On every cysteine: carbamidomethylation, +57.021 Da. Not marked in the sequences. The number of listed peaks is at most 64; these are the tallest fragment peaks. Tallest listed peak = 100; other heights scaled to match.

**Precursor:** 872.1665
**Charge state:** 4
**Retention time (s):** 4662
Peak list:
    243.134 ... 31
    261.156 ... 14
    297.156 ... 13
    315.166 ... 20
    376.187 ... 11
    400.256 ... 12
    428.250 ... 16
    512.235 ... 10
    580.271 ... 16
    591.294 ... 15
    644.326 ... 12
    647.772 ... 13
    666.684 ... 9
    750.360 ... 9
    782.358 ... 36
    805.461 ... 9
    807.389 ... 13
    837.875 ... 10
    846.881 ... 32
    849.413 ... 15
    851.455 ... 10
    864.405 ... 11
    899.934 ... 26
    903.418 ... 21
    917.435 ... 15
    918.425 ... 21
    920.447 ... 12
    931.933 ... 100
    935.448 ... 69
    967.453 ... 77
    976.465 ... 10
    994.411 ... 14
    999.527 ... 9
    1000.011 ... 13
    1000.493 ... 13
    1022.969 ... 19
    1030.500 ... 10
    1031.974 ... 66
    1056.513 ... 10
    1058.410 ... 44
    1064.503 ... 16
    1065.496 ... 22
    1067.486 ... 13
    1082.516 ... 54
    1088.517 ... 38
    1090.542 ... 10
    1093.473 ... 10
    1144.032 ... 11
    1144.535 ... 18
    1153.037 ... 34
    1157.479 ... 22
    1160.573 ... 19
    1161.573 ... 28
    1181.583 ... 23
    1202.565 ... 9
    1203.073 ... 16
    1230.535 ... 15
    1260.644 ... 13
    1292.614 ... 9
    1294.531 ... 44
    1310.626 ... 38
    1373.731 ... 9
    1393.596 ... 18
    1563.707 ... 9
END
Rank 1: VTNLTDYGAFVEIEAGIEGLVHVSEM[Oxidation]DW[Dioxidation]TNK, 85%
PTMs: oxidation on M26 and dioxidation on W28; Chemical formula: C153H233N37O54S; Precursor error: +0.7 ppm; Share of listed intensity explained: 84%; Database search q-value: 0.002; Residues whose order the peaks leave open: V1-N3, T5-D6, G19-L20, S24-D27, W28-T29, N30-K31
Peak identities: EI internal = 243.134; y2 = 261.156; b3-H2O = 297.156; b3 = 315.166; FVE internal = 376.187; a4 = 400.256; b4 = 428.250; y4 = 580.271; b6 = 644.326; y10++ = 647.772; y13-CH4SO++ = 750.360; y13++ = 782.358; b7 = 807.389; y14-H2O++ = 837.875; y14++ = 846.881; b8 = 864.405; y16-CH4SO++ = 899.934; y15++ = 903.418; b9-H2O = 917.435; b9-NH3 = 918.425; y16++ = 931.933; b9 = 935.448; y17++ = 967.453; y8-CH4SO = 994.411; y18-H2O++ = 1022.969; y18++ = 1031.974; y19-CH4SO++ = 1056.513; y8 = 1058.410; b10-H2O = 1064.503; b10-NH3 = 1065.496; b10 = 1082.516; y19++ = 1088.517; y9-CH4SO = 1093.473; y20-H2O++ = 1144.032; y20-H2O++ isotope = 1144.535; y20++ = 1153.037; y9 = 1157.479; b11 = 1181.583; y21++ = 1202.565; y21++ isotope = 1203.073; y10-CH4SO = 1230.535; b12-H2O = 1292.614; y10 = 1294.531; b12 = 1310.626; y11 = 1393.596; y13 = 1563.707

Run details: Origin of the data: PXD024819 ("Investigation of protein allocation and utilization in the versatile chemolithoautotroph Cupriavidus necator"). Species: Cupriavidus necator H16. The sample: strain: H16 (DSM 428); genome: GCA_000009285.2; material: whole cells; setting: chemostat steady state; medium: minimal medium, ammonium limitation (fructose carbon source); dilution rate: 0.20 per hour. Proteins were proteolysed with trypsin. Tandem mass spectra were obtained on Q Exactive HF by means of HCD fragmentation.